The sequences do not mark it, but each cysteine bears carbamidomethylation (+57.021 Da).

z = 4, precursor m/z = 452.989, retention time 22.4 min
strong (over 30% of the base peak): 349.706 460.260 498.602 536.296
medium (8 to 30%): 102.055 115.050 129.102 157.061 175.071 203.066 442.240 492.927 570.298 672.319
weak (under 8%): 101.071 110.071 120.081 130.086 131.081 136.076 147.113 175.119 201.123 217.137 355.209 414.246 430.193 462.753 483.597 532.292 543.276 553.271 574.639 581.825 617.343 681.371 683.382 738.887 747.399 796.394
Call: SDIN[Deamidated]GAAVRPEQRPAAR (very strong)
Chemical formula: C74H125N27O26 | Theoretical neutral mass: 1807.9289 Da | Bond coverage: 8 of 16 | Species: Homo sapiens | Precursor neutral mass: 1807.927 Da | Order taken from the database: G5-R9, P10-E11, Q12-R13, P14-A16
Peak annotations:
mz,ion
101.071,immonium Q
102.055,immonium E
175.071,a2
175.119,y1
203.066,b2
349.706,y6^2
414.246,y4
460.260,y13^3
462.753,y8^2
498.602,y14^3
532.292,y9-NH3^2
536.296,y15^3
574.639,y16^3
581.825,y10-NH3^2
617.343,y11-NH3^2
738.887,y14-NH3^2
747.399,y14^2

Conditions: organism=Homo sapiens. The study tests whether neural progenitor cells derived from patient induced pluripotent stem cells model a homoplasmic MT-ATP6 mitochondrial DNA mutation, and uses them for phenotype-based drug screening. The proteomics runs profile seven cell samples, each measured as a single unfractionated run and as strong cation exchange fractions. Recorded for this sample: method: strong cation exchange fractionation; extract: strong cation exchange peptide fraction; fraction: SCX fraction 5. Proteins were subjected to digestion with trypsin. Fragmentation: HCD.